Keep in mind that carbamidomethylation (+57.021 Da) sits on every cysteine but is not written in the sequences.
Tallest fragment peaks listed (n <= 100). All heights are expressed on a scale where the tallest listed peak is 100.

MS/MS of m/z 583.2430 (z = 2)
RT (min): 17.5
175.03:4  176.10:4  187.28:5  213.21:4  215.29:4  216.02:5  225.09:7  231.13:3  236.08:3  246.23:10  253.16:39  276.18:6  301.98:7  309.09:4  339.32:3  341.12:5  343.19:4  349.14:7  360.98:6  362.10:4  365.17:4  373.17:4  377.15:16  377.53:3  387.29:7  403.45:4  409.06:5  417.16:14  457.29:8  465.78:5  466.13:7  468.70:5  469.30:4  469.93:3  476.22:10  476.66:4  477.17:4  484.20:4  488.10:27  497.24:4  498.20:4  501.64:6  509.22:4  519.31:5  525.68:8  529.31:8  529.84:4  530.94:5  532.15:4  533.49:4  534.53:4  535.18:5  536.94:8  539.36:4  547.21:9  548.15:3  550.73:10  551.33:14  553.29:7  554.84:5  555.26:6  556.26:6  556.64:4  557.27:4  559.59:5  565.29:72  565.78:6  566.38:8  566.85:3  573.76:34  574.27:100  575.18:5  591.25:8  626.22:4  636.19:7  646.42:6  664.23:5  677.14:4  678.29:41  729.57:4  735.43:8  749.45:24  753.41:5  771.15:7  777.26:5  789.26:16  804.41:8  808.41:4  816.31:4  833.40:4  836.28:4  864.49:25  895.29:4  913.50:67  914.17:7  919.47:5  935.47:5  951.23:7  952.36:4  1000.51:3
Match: GDEDASDVTEK (very high)
Formula: C45H72N12O24
Theoretical neutral mass: 1164.4782 Da
Matched intensity: 32%
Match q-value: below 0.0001
Protein: protein disulfide-isomerase (AB1Y20_015103, A0AB34K0D5)
Location: 375-385
Neutral mass: 1164.471 Da
Order not fixed by the main ion series: G1-E3, E10-K11
Annotated peaks: 276.18 (y2), 377.15 (y3), 476.22 (y4), 591.25 (y5), 678.29 (y6), 749.45 (y7), 864.49 (y8), 301.98 (b3), 417.16 (b4), 488.10 (b5), 789.26 (b8), 547.21 (a6), 574.27 (prec-H2O^2+)

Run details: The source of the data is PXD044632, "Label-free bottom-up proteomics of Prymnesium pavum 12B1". Organism(s): Prymnesium parvum. Proteins were proteolysed with trypsin. Which instrument and fragmentation? Orbitrap Fusion and CID. Fragments were measured at unit resolution, so match them within 0.5 m/z.